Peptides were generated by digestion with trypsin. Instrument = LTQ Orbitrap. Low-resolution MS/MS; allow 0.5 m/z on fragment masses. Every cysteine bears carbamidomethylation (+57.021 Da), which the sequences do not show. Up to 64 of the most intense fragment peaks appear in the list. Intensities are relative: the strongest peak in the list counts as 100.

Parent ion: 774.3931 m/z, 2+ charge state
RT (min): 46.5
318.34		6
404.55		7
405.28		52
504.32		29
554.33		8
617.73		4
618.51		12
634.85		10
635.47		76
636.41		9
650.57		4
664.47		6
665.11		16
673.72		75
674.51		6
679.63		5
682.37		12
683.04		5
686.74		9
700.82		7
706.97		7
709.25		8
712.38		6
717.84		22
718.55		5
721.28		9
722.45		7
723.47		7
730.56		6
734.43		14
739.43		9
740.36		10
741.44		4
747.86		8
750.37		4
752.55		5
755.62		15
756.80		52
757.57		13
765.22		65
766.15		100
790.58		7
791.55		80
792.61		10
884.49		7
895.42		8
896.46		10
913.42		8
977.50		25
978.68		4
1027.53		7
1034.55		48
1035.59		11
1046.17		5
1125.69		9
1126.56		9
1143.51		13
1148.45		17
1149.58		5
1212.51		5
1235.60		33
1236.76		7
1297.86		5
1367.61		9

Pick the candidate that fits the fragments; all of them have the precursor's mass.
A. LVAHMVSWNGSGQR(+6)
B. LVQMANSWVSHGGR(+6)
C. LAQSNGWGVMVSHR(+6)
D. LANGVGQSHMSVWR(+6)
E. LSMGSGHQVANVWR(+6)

Candidate C. For the b and y ions, the match counts are 3 for A, 3 for B, 17 for C, 3 for D and 4 for E.

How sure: 0.99
Explained peaks:
y2: 318.34
y3: 405.28
y4: 504.32
y5: 635.47
y6: 734.43
y7: 791.55
y8: 977.50
y9: 1034.55
y10: 1148.45
y11: 1235.60
y11++: 618.51
y12++: 682.37
y13++: 717.84
b9: 913.42
b11: 1143.51
b13: 1367.61
b6-NH3: 554.33
b7-H2O: 739.43
b7-NH3: 740.36
b9-H2O: 895.42
b9-NH3: 896.46
b10-NH3: 1027.53
b11-H2O: 1125.69
b11-NH3: 1126.56
b12-H2O: 1212.51
prec-H2O++: 765.22
y5 isotope: 636.41
b7-NH3 isotope: 741.44
y7 isotope: 792.61
y8 isotope: 978.68
y9 isotope: 1035.59
y10 isotope: 1149.58
y11 isotope: 1236.76